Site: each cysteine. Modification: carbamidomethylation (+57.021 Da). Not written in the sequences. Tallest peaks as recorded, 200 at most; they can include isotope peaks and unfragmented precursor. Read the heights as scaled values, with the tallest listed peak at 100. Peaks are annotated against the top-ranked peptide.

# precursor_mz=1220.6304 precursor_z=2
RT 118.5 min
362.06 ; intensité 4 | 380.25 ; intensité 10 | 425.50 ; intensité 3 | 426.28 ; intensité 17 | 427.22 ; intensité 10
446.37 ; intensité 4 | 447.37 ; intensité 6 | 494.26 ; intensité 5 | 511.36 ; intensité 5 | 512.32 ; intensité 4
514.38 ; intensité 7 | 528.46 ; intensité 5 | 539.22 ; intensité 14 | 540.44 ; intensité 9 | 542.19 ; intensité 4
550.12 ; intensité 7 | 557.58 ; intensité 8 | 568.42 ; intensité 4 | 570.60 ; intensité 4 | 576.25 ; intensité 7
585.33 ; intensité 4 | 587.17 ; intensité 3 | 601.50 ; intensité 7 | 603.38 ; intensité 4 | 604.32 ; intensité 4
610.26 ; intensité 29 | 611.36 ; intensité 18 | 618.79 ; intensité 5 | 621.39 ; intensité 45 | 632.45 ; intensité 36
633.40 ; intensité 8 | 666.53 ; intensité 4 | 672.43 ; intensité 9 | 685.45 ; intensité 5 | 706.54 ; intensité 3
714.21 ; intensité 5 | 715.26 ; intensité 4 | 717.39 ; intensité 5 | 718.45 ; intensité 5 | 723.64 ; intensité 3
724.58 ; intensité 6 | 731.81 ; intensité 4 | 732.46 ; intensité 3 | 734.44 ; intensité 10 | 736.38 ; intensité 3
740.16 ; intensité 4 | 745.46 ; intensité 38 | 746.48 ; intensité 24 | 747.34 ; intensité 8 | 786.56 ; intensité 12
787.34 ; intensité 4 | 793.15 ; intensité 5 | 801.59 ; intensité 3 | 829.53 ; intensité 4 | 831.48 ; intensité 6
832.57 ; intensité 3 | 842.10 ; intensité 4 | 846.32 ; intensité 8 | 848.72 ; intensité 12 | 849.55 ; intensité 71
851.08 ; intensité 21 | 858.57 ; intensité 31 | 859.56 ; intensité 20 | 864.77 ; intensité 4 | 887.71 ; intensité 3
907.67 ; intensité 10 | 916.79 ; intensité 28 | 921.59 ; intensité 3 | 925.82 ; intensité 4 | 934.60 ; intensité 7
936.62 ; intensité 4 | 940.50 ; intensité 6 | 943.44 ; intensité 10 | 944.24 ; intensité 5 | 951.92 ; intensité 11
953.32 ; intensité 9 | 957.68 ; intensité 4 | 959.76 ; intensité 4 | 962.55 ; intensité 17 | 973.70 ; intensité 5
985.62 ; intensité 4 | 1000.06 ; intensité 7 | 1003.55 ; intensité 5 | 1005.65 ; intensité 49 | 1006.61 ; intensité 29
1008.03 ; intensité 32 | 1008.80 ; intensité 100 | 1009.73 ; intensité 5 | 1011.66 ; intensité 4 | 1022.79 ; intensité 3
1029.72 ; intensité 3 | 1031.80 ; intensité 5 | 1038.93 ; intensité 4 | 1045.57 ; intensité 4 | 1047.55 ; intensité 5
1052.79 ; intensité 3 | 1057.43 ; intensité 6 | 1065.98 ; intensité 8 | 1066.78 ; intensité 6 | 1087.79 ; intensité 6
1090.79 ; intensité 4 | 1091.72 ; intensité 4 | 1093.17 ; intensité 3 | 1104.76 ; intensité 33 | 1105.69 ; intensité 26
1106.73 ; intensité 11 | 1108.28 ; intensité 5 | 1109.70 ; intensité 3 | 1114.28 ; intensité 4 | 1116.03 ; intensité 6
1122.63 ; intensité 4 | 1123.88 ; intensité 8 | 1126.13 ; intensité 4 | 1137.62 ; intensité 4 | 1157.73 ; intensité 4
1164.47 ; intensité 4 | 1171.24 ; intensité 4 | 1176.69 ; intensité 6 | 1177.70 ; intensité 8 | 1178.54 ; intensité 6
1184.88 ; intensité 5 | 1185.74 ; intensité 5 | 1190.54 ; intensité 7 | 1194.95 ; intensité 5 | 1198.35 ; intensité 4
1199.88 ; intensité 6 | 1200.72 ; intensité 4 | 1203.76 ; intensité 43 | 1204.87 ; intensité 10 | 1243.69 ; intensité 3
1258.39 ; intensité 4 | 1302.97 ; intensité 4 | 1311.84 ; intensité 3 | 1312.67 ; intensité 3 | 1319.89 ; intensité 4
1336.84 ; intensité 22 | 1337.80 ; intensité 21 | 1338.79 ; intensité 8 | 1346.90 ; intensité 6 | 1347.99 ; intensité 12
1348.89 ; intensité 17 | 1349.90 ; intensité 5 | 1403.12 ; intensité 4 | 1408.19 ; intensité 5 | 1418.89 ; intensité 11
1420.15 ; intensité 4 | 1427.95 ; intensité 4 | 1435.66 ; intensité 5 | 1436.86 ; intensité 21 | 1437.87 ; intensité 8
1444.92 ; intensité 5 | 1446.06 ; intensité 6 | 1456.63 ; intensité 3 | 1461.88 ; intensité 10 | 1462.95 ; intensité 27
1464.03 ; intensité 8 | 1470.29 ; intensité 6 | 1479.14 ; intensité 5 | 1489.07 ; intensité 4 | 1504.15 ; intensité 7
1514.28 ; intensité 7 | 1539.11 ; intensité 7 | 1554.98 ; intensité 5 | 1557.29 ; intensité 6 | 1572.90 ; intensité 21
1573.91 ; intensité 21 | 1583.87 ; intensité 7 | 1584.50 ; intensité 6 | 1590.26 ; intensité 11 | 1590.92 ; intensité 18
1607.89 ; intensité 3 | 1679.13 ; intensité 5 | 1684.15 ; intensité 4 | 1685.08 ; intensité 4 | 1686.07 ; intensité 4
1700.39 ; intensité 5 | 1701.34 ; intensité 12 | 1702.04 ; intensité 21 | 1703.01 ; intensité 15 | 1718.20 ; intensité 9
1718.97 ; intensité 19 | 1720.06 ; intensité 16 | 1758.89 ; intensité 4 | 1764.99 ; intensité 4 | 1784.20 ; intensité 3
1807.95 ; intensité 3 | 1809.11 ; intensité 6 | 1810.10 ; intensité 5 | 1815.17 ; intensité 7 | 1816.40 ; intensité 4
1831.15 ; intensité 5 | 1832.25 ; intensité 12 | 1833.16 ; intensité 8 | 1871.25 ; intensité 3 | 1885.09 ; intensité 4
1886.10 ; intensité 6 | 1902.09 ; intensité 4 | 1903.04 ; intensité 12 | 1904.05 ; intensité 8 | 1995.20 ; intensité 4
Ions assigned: 1005.65 y9+, 1203.76 b11-H2O+, 745.46 y7+, 632.45 y6+, 1104.76 y10+, 1008.03 y18++, 858.57 y8+, 610.26 b6+, 1006.61 y9+ iso1, 1105.69 y10+ iso1, 746.48 y7+ iso1, 1336.84 b12+, 1572.90 y14-NH3+, 1573.91 y14-NH3+ iso1, 1337.80 b12+ iso1, 859.56 y8+ iso1, 962.55 b9-NH3+, 426.28 b4+, 539.22 b5+, 848.72 b15++, 1347.99 y12+, 1418.89 b13-NH3+, 951.92 y17++, 1204.87 b11-H2O+ iso1, 1461.88 y13+, 1718.20 y15+, 633.40 y6+ iso1, 1809.11 b16+, 1831.15 y16+, 511.36 a5+, 1810.10 b16+ iso1, 1435.66 b13+, 446.37 y4+, 1902.09 y17+, 1885.09 y17-NH3+, 1995.20 b18+, 706.54 b7-NH3+
Top candidate: [Gln->pyro-Glu]-QAQDLALQQNKDVFILGEDVGR (confidence 99%)
Monoisotopic mass: 2439.2394 Da; Precursor error: +2.8 ppm; Intensity explained: 35%; Backbone bonds with an ion: 12 of 21; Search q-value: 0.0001; Organism: Staphylococcus aureus

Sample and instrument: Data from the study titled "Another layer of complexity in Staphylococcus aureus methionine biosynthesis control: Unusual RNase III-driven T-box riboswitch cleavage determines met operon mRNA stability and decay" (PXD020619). This one is from Staphylococcus aureus subsp. aureus str. Newman. Conditions of this sample: strain: Newman; material: cells; medium: chemically defined medium without methionine; treatment: methionine addition after methionine deprivation; dose: 10 mM methionine; time: 240 min after methionine addition; method: Orbitrap Elite, label-free. Digestion was done with trypsin. Note that fragmentation was by CID. Fragment m/z values are accurate only to about 0.5.